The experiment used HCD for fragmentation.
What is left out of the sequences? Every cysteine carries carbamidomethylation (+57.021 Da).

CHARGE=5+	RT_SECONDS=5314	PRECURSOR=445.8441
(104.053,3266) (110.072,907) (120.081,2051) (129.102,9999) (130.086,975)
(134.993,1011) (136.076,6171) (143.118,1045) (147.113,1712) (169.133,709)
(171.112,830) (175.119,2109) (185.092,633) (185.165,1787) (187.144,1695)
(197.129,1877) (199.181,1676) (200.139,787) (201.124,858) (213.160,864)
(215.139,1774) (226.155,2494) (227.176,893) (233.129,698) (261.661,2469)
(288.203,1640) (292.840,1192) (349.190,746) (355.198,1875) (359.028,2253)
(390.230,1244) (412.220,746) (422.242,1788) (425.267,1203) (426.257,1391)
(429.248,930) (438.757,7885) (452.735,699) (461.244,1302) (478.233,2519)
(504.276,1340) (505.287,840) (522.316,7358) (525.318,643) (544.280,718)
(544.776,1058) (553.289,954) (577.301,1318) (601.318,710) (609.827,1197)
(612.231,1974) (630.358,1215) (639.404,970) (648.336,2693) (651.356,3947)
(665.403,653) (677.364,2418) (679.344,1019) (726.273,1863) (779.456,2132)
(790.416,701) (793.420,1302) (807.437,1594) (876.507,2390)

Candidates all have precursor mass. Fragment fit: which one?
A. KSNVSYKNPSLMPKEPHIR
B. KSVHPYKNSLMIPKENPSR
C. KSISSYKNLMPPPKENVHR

KSNVSYKNPSLMPKEPHIR, choice A.

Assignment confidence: 99%
Matched peaks:
- 438.757: y7++
- 522.316: y4
- 136.076: immonium Y
- 651.356: y5
- 104.053: immonium M
- 226.155: internal PK
- 261.661: y4++
- 876.507: y7
- 779.456: y6
- 175.119: y1
- 355.198: internal PKE
- 288.203: y2
- 807.437: b7
- 504.276: y8++
- 461.244: b8++
- 390.230: y6++
- 425.267: y3
- 609.827: b11++
- 292.840: y7+++
- 544.776: b10-NH3++
- 679.344: b6
- 553.289: b10++
- 429.248: b4
- 110.072: immonium H
- 201.124: internal SL
- 505.287: y4-NH3
- 412.220: b4-NH3
- 544.280: b10-H2O++
- 601.318: b11-NH3++
- 790.416: b7-NH3
- 452.735: b8-NH3++
- 185.092: internal PS